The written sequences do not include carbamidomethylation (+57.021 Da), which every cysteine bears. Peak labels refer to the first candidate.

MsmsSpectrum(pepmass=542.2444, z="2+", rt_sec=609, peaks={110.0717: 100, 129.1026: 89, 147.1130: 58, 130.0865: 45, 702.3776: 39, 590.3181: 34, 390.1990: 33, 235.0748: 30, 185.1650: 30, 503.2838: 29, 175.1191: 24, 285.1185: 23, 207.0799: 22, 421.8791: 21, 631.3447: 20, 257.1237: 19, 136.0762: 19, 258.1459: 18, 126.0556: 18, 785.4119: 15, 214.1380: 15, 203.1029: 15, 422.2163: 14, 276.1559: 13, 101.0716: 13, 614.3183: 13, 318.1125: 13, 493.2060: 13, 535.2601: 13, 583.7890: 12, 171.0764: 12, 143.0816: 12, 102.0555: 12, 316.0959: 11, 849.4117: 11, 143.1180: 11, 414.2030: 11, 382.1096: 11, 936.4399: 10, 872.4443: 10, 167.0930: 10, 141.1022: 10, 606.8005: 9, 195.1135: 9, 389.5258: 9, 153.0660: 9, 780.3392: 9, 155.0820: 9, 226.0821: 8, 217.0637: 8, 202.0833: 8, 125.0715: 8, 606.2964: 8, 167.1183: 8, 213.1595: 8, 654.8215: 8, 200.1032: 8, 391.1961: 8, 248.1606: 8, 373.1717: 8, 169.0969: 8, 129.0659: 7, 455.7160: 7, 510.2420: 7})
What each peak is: 129.1026 y1-H2O, 147.1130 y1, 130.0865 y1-NH3, 702.3776 y6, 390.1990 y3, 235.0748 b2, 503.2838 y4, 207.0799 a2, 631.3447 y5, 258.1459 y2-H2O, 785.4119 y7-CH4SO, 276.1559 y2, 101.0716 imm Q, 614.3183 y5-NH3, 318.1125 b3-CH4SO, 171.0764 b2-CH4SO, 102.0555 imm E, 849.4117 y7, 382.1096 b3, 936.4399 y8, 872.4443 y8-CH4SO, 217.0637 b2-H2O, 373.1717 y3-NH3, 510.2420 precursor-CH4SO^2
Candidate: M(ox)SM(ox)AQLNEK, high, 99%
Modified residues: oxidation on M1 and oxidation on M3
Precursor mass error: +0.6 ppm
Intensity explained: 48%
Backbone bonds with an ion: 8 of 8
From protein: RNA helicase (PAL_GLEAN10017683, L5KYW2)
Organism: Pteropus alecto
Neutral mass: 1082.474 Da

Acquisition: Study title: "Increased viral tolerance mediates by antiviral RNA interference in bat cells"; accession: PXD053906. Taxonomy: Pteropus alecto. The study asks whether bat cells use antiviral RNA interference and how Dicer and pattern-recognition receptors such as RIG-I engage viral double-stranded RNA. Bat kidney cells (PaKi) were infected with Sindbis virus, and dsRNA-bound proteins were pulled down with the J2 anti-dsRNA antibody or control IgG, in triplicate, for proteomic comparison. Proteolytic enzyme: trypsin. The mass spectrometer used was Q Exactive HF, with HCD as the fragmentation method.